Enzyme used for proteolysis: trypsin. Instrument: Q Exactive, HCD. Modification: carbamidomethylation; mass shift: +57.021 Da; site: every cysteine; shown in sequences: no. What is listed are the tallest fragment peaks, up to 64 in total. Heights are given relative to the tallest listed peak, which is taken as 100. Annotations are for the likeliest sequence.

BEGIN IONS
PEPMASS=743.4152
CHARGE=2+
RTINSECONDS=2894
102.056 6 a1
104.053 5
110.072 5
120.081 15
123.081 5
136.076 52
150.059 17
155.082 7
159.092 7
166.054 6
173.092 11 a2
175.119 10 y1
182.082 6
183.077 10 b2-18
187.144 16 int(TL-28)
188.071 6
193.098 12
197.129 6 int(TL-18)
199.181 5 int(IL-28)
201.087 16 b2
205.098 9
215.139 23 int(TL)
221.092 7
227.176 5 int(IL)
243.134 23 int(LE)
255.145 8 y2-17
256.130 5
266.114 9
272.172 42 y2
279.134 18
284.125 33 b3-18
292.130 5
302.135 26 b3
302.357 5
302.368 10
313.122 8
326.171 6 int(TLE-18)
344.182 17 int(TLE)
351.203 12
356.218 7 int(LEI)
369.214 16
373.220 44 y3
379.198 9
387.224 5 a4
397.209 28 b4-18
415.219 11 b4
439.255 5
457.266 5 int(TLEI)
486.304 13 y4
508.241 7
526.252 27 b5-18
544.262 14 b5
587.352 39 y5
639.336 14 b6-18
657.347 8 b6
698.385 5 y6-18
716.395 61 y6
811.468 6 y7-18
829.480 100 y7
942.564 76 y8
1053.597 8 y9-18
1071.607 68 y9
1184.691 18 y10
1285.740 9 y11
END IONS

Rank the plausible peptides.
- EATLEILETLTPR (0.99)

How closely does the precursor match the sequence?
The mass error is +4.9 ppm, as the calculated m/z is 743.4116.

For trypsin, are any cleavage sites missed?
Zero.